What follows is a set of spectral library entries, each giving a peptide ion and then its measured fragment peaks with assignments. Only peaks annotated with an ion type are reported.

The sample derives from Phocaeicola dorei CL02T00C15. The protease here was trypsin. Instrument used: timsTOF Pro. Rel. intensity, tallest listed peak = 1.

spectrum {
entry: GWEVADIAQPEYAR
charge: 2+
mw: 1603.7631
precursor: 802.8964
286.141 = 0.233 <internal VAD>
373.153 = 1.000 <b3>
472.219 = 0.313 <b4>
635.317 = 0.683 <y5>
658.276 = 0.342 <b6>
672.343 = 0.249 <y12-H2O++>
743.371 = 0.230 <a7>
763.376 = 0.987 <y6>
771.365 = 0.677 <b7>
793.891 = 0.738 <p-H2O++>
834.407 = 0.967 <y7>
842.402 = 0.388 <b8>
947.492 = 0.269 <y8>
1062.519 = 0.448 <y9>
1133.559 = 0.247 <y10>
}
Estimated probability: 90%